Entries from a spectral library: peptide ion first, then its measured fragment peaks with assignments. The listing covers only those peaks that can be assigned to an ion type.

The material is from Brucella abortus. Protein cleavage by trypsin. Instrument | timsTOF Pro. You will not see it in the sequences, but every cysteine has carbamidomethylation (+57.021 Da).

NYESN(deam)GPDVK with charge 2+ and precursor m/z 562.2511
250.118 20 a2
261.089 4 b2-NH3
278.116 15 b2
389.150 15 b3-H2O
390.129 5 b3-NH3
407.157 48 b3
458.261 9 y4
515.282 39 y5
612.299 4 y6-H2O
630.310 49 y6
699.335 8 y7-H2O
717.342 84 y7
828.377 28 y8-H2O
846.382 100 y8
991.437 11 y9-H2O
Conf.: 0.99

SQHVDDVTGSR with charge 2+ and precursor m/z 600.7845
216.098 3 b2
335.145 9 b3-H2O
336.131 2 b3-NH3
353.156 12 b3
452.224 1 b4
484.227 3 y9-H2O++
519.292 2 y5
548.756 3 y10-NH3++
567.254 6 b5
591.777 2 parent-H2O++
634.304 1 y6
682.287 5 b6
749.341 20 y7
831.392 2 y8-NH3
848.410 13 y8
967.456 2 y9-H2O
985.476 61 y9
1200.564 100 parent
Conf.: 0.99